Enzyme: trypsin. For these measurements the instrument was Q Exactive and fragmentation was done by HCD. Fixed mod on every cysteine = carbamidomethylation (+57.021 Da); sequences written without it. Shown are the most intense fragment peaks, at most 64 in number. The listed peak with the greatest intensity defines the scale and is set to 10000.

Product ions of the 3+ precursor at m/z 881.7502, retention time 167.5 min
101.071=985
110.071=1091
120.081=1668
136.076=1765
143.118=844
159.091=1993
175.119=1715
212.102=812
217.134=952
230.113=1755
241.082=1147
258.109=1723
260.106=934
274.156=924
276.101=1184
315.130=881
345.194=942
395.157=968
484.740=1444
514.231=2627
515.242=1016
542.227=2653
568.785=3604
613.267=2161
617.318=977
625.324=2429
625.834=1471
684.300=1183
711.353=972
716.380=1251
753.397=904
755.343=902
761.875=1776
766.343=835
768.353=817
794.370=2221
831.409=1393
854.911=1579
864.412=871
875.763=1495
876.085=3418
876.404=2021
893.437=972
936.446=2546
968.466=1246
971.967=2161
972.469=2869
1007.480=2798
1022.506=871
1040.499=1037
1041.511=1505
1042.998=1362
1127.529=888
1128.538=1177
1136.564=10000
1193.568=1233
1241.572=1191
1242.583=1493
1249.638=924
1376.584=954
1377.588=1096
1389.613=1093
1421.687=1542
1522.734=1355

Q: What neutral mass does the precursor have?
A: 2642.229 Da, found by subtracting 1.00728 from the m/z and multiplying the difference by 3.

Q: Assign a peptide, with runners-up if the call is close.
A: QEGPFAAAYWTGDIPAHDVWQQR
Certainty: 99%

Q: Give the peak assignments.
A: {"175.119": "y1", "617.318": "y4", "716.380": "y5", "831.409": "y6", "968.466": "y7", "484.740": "y7++", "1136.564": "y9", "568.785": "y9++", "1249.638": "y10", "625.324": "y10++", "1421.687": "y12", "711.353": "y12++", "1522.734": "y13", "761.875": "y13++", "854.911": "y14++", "936.446": "y15++", "971.967": "y16++", "1007.480": "y17++", "1042.998": "y18++", "1193.568": "y21++", "258.109": "b2", "315.130": "b3", "241.082": "b2-NH3", "395.157": "b4-NH3", "542.227": "b5-NH3", "613.267": "b6-NH3", "684.300": "b7-NH3", "755.343": "b8-NH3", "1376.584": "b13-H2O", "1377.588": "b13-NH3", "101.071": "a1", "230.113": "a2", "876.085": "precursor-NH3+++", "110.071": "Imm-H", "120.081": "Imm-F", "136.076": "Imm-Y", "159.091": "Imm-W", "972.469": "y16++ 13C"}

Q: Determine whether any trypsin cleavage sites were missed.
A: No missed cleavages.

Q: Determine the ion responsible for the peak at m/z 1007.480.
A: You are looking at y17++ at m/z 1007.480, which corresponds to the last 17 residues (AAYWTGDIPAHDVWQQR), charge 2+.

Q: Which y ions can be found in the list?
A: y1, y4, y5, y6, y7, y9, y10, y12, y13, y14, y15, y16, y17, y18 and y21.

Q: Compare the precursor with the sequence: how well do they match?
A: Calculation gives m/z 881.7507, hence an error of -0.6 ppm.